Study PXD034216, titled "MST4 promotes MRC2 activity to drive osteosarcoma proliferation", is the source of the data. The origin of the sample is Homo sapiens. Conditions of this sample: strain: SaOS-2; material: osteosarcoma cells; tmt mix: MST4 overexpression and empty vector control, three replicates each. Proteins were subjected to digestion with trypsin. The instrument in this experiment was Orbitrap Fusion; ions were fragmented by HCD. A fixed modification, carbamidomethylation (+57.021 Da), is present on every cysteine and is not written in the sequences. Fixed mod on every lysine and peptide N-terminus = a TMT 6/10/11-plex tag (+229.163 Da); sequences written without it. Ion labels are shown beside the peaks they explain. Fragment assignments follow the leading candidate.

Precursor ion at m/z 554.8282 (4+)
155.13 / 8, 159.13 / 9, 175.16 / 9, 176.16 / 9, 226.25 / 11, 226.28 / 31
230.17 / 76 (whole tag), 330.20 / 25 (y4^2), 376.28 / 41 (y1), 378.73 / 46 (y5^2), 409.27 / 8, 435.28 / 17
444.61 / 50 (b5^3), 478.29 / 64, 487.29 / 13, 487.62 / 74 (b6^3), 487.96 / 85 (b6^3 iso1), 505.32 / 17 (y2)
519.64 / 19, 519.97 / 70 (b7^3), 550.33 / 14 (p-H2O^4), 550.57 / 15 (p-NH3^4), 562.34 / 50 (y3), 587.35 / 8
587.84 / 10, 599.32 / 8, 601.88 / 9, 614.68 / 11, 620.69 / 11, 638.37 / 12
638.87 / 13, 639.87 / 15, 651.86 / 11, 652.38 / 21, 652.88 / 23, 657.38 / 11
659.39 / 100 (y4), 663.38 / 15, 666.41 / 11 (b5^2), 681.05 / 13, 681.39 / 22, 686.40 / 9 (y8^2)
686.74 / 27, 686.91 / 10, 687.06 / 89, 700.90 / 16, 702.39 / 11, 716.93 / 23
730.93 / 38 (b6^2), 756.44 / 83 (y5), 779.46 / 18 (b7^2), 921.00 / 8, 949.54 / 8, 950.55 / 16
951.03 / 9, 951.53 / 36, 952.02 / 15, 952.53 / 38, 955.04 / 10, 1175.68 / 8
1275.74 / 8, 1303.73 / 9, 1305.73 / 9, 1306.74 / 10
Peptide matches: {"EKEKEEPPGEK": 0.99}
Chemical formula: C87[13C]16H170N18[15N]4O30 | Mass error: -1.6 ppm | Cleavages seen: 7 of 10 | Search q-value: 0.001 | Source protein: Mitochondrial inner membrane m-AAA protease component AFG3L2 (AFG3L2, Q9Y4W6) | Protein positions: 784-794 | Organism: Homo sapiens | Precursor neutral mass: 2215.284 Da